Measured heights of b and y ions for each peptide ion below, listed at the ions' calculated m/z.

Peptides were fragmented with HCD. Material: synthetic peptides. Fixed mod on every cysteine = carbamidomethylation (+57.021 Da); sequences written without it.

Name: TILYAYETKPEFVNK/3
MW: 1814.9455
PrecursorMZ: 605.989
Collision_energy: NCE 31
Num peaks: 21
147.113 261 y1
215.139 999 b2
254.150 25 y4^2+
261.156 352 y2
328.223 120 b3
360.224 79 y3
367.198 32 y6^2+
481.769 26 y8^2+
507.293 97 y4
546.290 55 y9^2+
627.822 260 y10^2+
663.340 597 y11^2+
733.388 537 y6
744.872 593 y12^2+
801.414 919 y13^2+
857.956 30 y14^2+
861.483 115 y7
962.531 208 y8
1091.573 122 y9
1254.636 119 y10
1325.674 124 y11

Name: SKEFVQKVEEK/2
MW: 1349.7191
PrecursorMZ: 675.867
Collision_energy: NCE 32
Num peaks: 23
147.113 283 y1
216.134 814 b2
276.155 449 y2
345.177 493 b3
405.198 176 y3
492.245 172 b4
503.782 42 y8^2+
504.266 307 y4
538.293 48 b9^2+
568.303 277 y9^2+
591.314 147 b5
602.814 87 b10^2+
632.351 520 y10^2+
632.361 520 y5
719.372 103 b6
760.420 446 y6
847.467 122 b7
859.488 553 y7
946.536 156 b8
1006.557 802 y8
1075.578 312 b9
1135.599 999 y9
1204.621 171 b10

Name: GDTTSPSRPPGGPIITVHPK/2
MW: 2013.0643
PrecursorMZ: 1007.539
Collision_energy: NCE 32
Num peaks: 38
147.113 109 y1
173.056 7 b2
244.166 999 y2
274.103 53 b3
375.151 41 b4
381.224 506 y3
462.183 99 b5
480.293 57 y4
555.762 21 b12^2+
559.236 12 b6
581.341 97 y5
604.289 91 b13^2+
606.859 28 y12^2+
660.831 176 b14^2+
684.909 15 y13^2+
694.425 27 y6
717.373 129 b15^2+
767.897 213 b16^2+
776.952 62 y15^2+
802.369 340 b8
817.431 42 b17^2+
820.468 26 y16^2+
870.991 24 y17^2+
885.960 478 b18^2+
921.515 359 y18^2+
934.487 46 b19^2+
961.583 18 y9
1018.604 33 y10
1053.496 40 b11
1110.517 64 b12
1115.657 18 y11
1212.710 153 y12
1320.654 138 b14
1433.738 170 b15
1534.786 145 b16
1552.896 36 y15
1633.854 700 b17
1770.913 273 b18

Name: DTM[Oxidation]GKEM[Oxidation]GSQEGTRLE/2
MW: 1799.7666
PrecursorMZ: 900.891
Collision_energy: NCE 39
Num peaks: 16
148.060 37 y1
217.082 252 b2
261.145 57 y2
364.117 155 b3
417.246 164 y3
421.139 103 b4
518.293 93 y4
575.315 809 y5
690.825 94 y12^2+
704.357 292 y6
719.336 118 y13^2+
832.416 252 y7
919.448 248 y8
976.469 999 y9
1123.505 155 y10
1252.547 126 y11

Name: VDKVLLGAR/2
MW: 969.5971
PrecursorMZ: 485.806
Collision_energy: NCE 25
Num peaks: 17
175.119 37 y1
215.103 83 b2
246.156 20 y2
303.178 256 y3
343.198 222 b3
378.758 907 y7^2+
416.262 320 y4
436.272 471 y8^2+
442.266 401 b4
529.346 999 y5
555.350 135 b5
628.414 753 y6
668.434 100 b6
725.456 9 b7
756.509 154 y7
796.493 18 b8
871.536 75 y8

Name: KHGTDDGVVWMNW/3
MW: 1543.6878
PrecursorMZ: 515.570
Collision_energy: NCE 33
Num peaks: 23
205.097 999 y1
266.161 109 b2
270.132 56 b5^2+
319.140 360 y2
323.183 30 b3
327.646 126 b6^2+
356.156 89 b7^2+
405.691 306 b8^2+
424.230 32 b4
450.181 22 y3
455.225 315 b9^2+
539.257 125 b5
548.265 505 b10^2+
613.785 123 b11^2+
636.260 43 y4
654.284 115 b6
670.806 38 b12^2+
711.306 311 b7
810.374 547 b8
891.418 68 y7
909.442 748 b9
1095.522 202 b10
1226.562 20 b11

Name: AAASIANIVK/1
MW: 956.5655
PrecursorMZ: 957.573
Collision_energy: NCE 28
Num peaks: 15
147.113 35 y1
214.119 28 b3
246.181 73 y2
301.151 182 b4
359.265 93 y3
414.235 267 b5
473.308 456 y4
485.272 206 b6
544.345 529 y5
599.315 532 b7
657.429 131 y6
712.399 999 b8
744.461 165 y7
811.467 202 b9
815.499 165 y8